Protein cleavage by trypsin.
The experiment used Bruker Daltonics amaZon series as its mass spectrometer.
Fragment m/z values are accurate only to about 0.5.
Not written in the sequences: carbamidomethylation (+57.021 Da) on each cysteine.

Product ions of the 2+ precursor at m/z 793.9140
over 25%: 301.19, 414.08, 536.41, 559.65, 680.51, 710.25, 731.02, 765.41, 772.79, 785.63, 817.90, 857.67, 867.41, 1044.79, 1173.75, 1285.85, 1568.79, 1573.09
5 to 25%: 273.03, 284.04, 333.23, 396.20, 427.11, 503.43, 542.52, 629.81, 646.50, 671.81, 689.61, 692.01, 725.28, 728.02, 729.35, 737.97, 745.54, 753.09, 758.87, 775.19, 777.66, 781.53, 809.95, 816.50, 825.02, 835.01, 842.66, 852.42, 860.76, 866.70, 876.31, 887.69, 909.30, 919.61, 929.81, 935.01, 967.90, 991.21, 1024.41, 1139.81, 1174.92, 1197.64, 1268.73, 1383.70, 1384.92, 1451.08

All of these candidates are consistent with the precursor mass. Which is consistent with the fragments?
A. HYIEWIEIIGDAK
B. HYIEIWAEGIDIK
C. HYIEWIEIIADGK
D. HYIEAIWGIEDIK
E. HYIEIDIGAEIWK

The answer is C.

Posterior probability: 0.99
Assignments:
- 503.43: y5
- 745.54: y7
- 1044.79: y9
- 1173.75: y10
- 301.19: b2
- 414.08: b3
- 729.35: b5
- 842.66: b6
- 1197.64: b9
- 1268.73: b10
- 1383.70: b11
- 396.20: b3-18
- 273.03: a2
- 1174.92: y10 M+1